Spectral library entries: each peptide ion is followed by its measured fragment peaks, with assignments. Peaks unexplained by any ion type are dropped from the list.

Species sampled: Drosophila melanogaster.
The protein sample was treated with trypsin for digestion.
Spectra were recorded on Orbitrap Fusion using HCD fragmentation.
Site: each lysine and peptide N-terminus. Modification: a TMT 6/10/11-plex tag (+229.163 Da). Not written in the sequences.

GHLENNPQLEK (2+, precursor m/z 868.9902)
BEGIN PEAKS
> 226.118 10 int. PQ
> 230.170 100 tag ion
> 251.150 7 int. HL
> 259.196 8 a1
> 287.191 30 b1
> 376.275 65 y1
> 396.255 42 a2
> 424.250 85 b2
> 447.734 5 b6(2+)
> 468.245 5 int. PQLE
> 487.307 5 y2-H2O
> 505.318 38 y2
> 509.339 22 a3
> 537.334 44 b3
> 618.402 31 y3
> 638.382 10 a4
> 666.377 41 b4
> 746.460 6 y4
> 752.424 7 a5
> 780.419 40 b5
> 825.503 6 y5-H2O
> 843.513 94 y5
> 859.983 5 prec-H2O(2+)
> 860.476 18 prec-NH3(2+)
> 860.977 26 prec-NH3(2+) isotope
> 866.468 17 a6
> 877.436 7 b6-NH3
> 894.463 69 b6
> 940.528 4 y6-NH3
> 957.556 16 y6
> 991.516 6 b7
> 1071.599 17 y7
> 1091.579 5 a8
> 1092.582 5 a8 isotope
> 1102.546 5 b8-NH3
> 1119.573 13 b8
> 1200.641 13 y8
> 1201.643 16 y8 isotope
> 1232.656 7 b9
> 1233.660 7 b9 isotope
> 1313.725 8 y9
> 1314.729 10 y9 isotope
> 1361.700 8 b10
> 1362.700 10 b10 isotope
END PEAKS
Conf.: confident